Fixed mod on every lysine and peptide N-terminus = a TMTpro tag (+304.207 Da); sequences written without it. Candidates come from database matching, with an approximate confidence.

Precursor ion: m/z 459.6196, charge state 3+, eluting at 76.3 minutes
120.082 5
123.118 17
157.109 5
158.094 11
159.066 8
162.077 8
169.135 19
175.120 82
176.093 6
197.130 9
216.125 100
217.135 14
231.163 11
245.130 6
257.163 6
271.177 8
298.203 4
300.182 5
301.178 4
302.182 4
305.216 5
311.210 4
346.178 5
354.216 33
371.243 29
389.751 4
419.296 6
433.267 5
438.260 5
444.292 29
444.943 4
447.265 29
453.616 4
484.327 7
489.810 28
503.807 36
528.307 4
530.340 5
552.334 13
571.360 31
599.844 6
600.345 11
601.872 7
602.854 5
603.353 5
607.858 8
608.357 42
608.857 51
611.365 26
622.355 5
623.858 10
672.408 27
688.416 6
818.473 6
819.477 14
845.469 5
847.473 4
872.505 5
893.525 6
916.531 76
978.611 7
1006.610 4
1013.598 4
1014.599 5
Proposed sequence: RPFTSIPVR
Estimated probability: 0.99
Monoisotopic mass: 1375.8261 Da
Share of listed intensity explained: 54%
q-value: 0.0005
From protein: Ras-specific guanine nucleotide-releasing factor 2 (Rasgrf2, P70392)
Position in protein: 688-696
Taxon: Mus musculus
Observed mass: 1375.837 Da
Stretches of unproven order: none
Ion assignments: imm. F (120.08), y1-H2O (157.11), y1-NH3 (158.09), int. PV-CO (169.14), y1 (175.12), int. PV (197.13), int. PF-CO (217.14), b1++ (231.16), int. PF (245.13), y2-NH3 (257.16), b2-NH3++ (271.18), tag ion (305.22), int. PFT (346.18), y3-NH3 (354.22), y3 (371.24), b5-H2O++ (438.26), b5++ (447.27), precursor-H2O+++ (453.62), y4 (484.33), b6++ (503.81), b7++ (552.33), y5 (571.36), b8++ (601.87), y6 (672.41), b3-NH3 (688.42), y7 (819.48), b5 (893.53), y8 (916.53), a6 (978.61), b6 (1006.61)

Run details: Derived from Mus musculus. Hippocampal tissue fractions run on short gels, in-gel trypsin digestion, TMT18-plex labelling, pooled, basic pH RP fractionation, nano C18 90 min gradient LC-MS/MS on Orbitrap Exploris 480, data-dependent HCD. Sample details: run type: fraction series; material: hippocampus; fraction: 6. Peptides were produced with trypsin as the protease. Acquisition details: instrument Orbitrap Exploris 480, fragmentation HCD.